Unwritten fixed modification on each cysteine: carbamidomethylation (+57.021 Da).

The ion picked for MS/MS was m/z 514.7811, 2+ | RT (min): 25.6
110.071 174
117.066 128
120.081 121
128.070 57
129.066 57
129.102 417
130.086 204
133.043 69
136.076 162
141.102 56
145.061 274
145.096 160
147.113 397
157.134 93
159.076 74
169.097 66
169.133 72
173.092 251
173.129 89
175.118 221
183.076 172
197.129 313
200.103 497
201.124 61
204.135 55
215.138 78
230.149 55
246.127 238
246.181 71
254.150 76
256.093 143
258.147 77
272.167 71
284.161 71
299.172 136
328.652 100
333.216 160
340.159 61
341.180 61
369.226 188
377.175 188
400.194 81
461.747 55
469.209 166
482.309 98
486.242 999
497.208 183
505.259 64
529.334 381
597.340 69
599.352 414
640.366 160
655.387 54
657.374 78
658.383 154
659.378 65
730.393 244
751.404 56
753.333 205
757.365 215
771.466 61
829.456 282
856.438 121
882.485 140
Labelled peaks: {"147.113": "y1 +K", "599.352": "y6", "730.393": "y7 +M", "829.456": "y8 +V", "200.103": "b2 +AQ", "299.172": "b3 +V", "129.102": "y1-H2O", "130.086": "y1-NH3", "183.076": "b2-NH3"}
Plausible peptides:
* AQVMPNGALK - 0.90
Bonds covered: 4 of 9 | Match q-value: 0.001 | Species: Mus musculus | Neutral mass: 1027.548 Da | Residues the ladder does not order: A1-Q2, P5-L9
Probable second peptide in the scan: TAVCDIPPR/2 at m/z 514.76, with b2 173.092, y1 175.118, y3 369.226, y4 482.309, y5 597.340, y6 757.365, y7 856.438

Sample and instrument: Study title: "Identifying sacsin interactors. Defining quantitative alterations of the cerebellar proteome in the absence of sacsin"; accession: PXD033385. Organisms in this study: Homo sapiens and Mus musculus. Sample details: strain: C57BL/6; material: cerebellum; genotype: wild type; extract: whole tissue lysate (8 M urea); method: Orbitrap Exploris 480. The protease here was trypsin. Ion dissociation was performed by HCD.